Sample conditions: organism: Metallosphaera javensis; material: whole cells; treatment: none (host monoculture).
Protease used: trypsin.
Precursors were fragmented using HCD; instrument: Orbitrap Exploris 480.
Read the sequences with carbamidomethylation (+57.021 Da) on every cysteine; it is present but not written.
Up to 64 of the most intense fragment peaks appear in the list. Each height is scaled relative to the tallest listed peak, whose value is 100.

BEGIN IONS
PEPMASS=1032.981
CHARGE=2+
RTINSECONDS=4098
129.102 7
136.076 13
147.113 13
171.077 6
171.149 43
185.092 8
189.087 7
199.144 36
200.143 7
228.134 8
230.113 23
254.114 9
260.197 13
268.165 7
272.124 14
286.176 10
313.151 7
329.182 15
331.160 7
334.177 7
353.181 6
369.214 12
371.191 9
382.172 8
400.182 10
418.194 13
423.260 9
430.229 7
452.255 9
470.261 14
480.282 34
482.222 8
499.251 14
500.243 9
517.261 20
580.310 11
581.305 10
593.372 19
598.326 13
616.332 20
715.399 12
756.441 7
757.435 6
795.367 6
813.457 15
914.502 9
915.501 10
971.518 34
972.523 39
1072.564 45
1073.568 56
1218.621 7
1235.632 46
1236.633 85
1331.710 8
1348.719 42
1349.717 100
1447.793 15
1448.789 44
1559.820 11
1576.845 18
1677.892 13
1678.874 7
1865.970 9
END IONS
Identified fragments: 136.076: imm Y
Best candidate: HLDMEVEFVGDVMGPYAR
Posterior probability: 0.60
Measured neutral mass: 2063.947 Da